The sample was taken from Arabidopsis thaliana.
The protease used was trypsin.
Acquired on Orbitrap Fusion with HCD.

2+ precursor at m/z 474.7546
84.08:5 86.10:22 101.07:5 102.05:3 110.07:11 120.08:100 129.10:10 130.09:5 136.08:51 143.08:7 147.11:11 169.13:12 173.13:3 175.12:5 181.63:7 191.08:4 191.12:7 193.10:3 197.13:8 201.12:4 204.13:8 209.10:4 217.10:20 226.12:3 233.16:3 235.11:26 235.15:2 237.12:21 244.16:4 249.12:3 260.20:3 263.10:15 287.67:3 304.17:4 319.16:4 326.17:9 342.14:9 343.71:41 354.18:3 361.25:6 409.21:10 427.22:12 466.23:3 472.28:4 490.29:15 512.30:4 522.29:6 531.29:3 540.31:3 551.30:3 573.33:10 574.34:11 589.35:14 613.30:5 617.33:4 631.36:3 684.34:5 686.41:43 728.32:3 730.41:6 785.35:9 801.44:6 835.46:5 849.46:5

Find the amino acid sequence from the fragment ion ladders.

The precursor at m/z 474.7546, charge 2+, has a neutral mass of 947.495 Da.

y-ion ladder, read starting at the C-terminus, from H2O plus a proton (19.018):
y1 147.11: +128.09 = K
y2 260.20: +113.09 = L/I
y3 361.25: +101.05 = T
y4 490.29: +129.04 = E
y5 589.35: +99.06 = V
y6 686.41: +97.06 = P
y7 801.44: +115.03 = D
Last y ion to MH+: 147.06 = F

Match: FDPVETIK, calculated mass 947.496 Da. The mass differences alone cannot distinguish L from I.

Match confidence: 99%
Annotation:
| m/z | ion |
|---|---|
| 120.08 | Imm-F |
| 686.41 | y6 |
| 343.71 | y6^2 |
| 235.11 | a2 |
| 86.10 | Imm-L/I |
| 263.10 | b2 |
| 490.29 | y4 |
| 589.35 | y5 |
| 427.22 | internal PVET |
| 169.13 | internal PV-28 |
| 147.11 | y1 |
| 129.10 | y1-18 |
| 342.14 | b3-18 |
| 326.17 | internal PVE |
| 197.13 | internal PV |
| 361.25 | y3 |
| 801.44 | y7 |
| 130.09 | y1-17 |
| 84.08 | Imm-K-17 |
| 472.28 | y4-18 |
| 102.05 | Imm-E |
| 260.20 | y2 |
| 540.31 | internal PVETI |